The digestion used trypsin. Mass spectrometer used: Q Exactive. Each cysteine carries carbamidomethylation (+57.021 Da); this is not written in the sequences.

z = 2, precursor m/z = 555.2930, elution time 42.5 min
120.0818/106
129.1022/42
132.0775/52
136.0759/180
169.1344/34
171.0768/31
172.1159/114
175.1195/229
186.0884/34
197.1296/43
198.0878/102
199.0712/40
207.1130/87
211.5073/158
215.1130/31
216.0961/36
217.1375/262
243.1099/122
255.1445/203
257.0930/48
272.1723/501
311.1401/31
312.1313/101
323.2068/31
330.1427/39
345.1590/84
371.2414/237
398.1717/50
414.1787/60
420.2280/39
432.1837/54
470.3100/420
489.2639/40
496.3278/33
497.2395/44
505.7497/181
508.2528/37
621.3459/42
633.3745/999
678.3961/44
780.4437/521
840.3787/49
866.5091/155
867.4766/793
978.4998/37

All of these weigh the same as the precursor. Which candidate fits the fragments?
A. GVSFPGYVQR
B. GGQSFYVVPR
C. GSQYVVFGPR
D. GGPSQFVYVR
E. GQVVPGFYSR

Option B, GGQSFYVVPR. Matched fragment ions of the b and y series: 1 for A, 9 for B, 2 for C, 1 for D and 2 for E.

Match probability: 0.99
Fragment assignments: F immonium 120.0818, Y immonium 136.0759, int VP-CO 169.1344, y1 175.1195, int GQ 186.0884, int VP 197.1296, a3 215.1130, b3 243.1099, y2-NH3 255.1445, y2 272.1723, int FY 311.1401, b4-H2O 312.1313, b4 330.1427, y3 371.2414, int SFY 398.1717, y4 470.3100, y8-H2O++ 489.2639, int SFYV 497.2395, y5 633.3745, y6 780.4437, y7 867.4766, y8-NH3 978.4998